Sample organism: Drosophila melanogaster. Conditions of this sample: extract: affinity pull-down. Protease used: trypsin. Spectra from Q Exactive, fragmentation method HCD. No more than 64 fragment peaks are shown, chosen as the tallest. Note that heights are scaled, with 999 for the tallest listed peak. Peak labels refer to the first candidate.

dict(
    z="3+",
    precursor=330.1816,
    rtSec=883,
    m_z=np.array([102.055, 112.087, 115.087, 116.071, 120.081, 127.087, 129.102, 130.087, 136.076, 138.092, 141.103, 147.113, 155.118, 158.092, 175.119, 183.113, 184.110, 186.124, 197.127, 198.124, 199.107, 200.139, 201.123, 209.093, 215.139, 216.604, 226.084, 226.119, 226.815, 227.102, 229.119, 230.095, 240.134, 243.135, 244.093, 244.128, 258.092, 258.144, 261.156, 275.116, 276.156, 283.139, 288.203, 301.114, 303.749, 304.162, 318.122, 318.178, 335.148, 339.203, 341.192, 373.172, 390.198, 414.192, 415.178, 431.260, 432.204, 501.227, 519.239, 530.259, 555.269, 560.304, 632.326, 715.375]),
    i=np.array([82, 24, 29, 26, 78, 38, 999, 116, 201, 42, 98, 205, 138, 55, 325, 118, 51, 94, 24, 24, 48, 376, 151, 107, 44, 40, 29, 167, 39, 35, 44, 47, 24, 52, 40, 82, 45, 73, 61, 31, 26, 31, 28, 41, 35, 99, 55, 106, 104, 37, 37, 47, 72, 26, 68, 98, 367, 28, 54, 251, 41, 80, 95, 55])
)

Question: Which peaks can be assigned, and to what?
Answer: 102.06 [immonium E] | 129.10 [y1-H2O] | 130.09 [y1-NH3] | 147.11 [y1] | 201.12 [a2] | 229.12 [b2] | 258.14 [y2-H2O] | 276.16 [y2] | 339.20 [b3-H2O] | 373.17 [y3-NH3] | 390.20 [y3] | 501.23 [y4-H2O] | 519.24 [y4] | 632.33 [y5]

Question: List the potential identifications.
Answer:
- IDKLENEK (high, 99%)

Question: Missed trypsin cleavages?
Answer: 1 found, after K3.

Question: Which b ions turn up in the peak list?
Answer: b2.